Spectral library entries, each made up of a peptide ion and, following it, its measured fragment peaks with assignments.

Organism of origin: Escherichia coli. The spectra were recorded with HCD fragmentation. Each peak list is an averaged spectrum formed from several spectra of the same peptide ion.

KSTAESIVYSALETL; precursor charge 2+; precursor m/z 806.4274
pico m/z 120.081, int. 55; pico m/z 129.103, int. 53; pico m/z 132.102, int. 39 y1; pico m/z 136.076, int. 73 imm. Y;
pico m/z 143.118, int. 15; pico m/z 147.113, int. 21; pico m/z 157.134, int. 24 AL-CO internal; pico m/z 169.098, int. 15;
pico m/z 169.134, int. 12; pico m/z 171.113, int. 16; pico m/z 173.129, int. 15 SI-CO internal; pico m/z 175.119, int. 34;
pico m/z 183.150, int. 17; pico m/z 185.092, int. 18; pico m/z 185.129, int. 33 AL internal; pico m/z 185.165, int. 22 IV-CO internal;
pico m/z 186.088, int. 29; pico m/z 187.071, int. 13; pico m/z 187.145, int. 24; pico m/z 197.129, int. 13;
pico m/z 199.180, int. 13; pico m/z 200.140, int. 38; pico m/z 201.087, int. 9 AE internal; pico m/z 201.124, int. 24 SI internal;
pico m/z 211.144, int. 16; pico m/z 213.087, int. 30 ET-H2O internal; pico m/z 213.160, int. 16 IV internal; pico m/z 215.104, int. 13;
pico m/z 215.139, int. 65 y2-H2O; pico m/z 226.119, int. 20; pico m/z 227.103, int. 21; pico m/z 228.134, int. 24;
pico m/z 230.113, int. 10; pico m/z 231.097, int. 14 ET internal; pico m/z 233.093, int. 15; pico m/z 233.150, int. 100 y2;
pico m/z 242.150, int. 12; pico m/z 243.134, int. 52 LE internal; pico m/z 244.130, int. 89; pico m/z 272.161, int. 11 SAL internal;
pico m/z 280.165, int. 10; pico m/z 285.160, int. 18; pico m/z 299.172, int. 10 b3-H2O; pico m/z 304.130, int. 15;
pico m/z 314.172, int. 10 ALE internal; pico m/z 326.172, int. 40; pico m/z 341.182, int. 100; pico m/z 344.183, int. 41 y3-H2O;
pico m/z 490.260, int. 17 b9^2+; pico m/z 517.262, int. 16 b5; pico m/z 524.770, int. 54 b10-H2O^2+; pico m/z 533.776, int. 17 b10^2+;
pico m/z 560.292, int. 36 b11-H2O^2+; pico m/z 604.295, int. 12 b6; pico m/z 689.380, int. 10 a7; pico m/z 699.375, int. 14 b7-H2O;
pico m/z 717.379, int. 47 b7; pico m/z 816.449, int. 74 b8; pico m/z 979.512, int. 28 b9; pico m/z 1048.532, int. 29 b10-H2O;
pico m/z 1066.540, int. 19 b10; pico m/z 1119.571, int. 28 b11-H2O; pico m/z 1137.582, int. 84 b11; pico m/z 1250.674, int. 27 b12
ID confidence: 99%